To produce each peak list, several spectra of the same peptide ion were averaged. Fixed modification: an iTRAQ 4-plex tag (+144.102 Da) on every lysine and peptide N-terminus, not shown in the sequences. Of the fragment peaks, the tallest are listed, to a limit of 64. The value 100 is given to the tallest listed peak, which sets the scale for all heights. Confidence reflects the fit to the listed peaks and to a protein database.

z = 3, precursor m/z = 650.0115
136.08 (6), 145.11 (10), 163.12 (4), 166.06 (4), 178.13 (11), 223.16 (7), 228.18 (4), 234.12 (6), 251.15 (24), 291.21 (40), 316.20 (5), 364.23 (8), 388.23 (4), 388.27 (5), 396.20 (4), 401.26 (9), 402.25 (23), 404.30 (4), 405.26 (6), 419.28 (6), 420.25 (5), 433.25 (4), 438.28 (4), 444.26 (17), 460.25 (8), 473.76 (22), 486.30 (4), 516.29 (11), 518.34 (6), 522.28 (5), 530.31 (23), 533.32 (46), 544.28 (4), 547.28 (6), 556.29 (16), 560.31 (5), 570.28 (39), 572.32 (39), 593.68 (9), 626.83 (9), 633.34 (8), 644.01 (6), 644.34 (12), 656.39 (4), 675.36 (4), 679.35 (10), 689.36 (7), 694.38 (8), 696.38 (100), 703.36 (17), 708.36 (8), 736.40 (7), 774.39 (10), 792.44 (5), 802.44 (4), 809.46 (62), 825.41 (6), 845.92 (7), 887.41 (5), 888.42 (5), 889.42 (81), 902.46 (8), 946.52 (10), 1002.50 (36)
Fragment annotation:
  136.08 immonium Y
  145.11 tag ion
  223.16 internal-LH-CO
  251.15 internal-LH
  291.21 y1
  364.23 internal-LHL
  401.26 y2-H2O
  402.25 y2-NH3
  419.28 y2
  444.26 b3
  473.76 y6(2+)
  516.29 y3-NH3
  530.31 y7(2+)
  533.32 y3
  570.28 b9(2+)
  572.32 b4
  626.83 b10(2+)
  644.01 prec-H2O(3+)
  644.34 prec-NH3(3+)
  675.36 a5
  679.35 y4-NH3
  696.38 y4
  703.36 b5
  708.36 b11(2+)
  774.39 b6
  792.44 y5-NH3
  809.46 y5
  845.92 y13(2+)
  889.42 b7
  946.52 y6
  1002.50 b8
Possible peptides:
1) LGEQMADLHLYNQK, probability 99%
PTMs: only the fixed ones | Elemental formula: C80[13C]6H138N22[15N]2O25S | Theoretical neutral mass: 1947.0128 Da | Matched intensity: 79% | Bond coverage: 12 of 13

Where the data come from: Taxon: Plasmodium falciparum. Precursor fragmentation: HCD.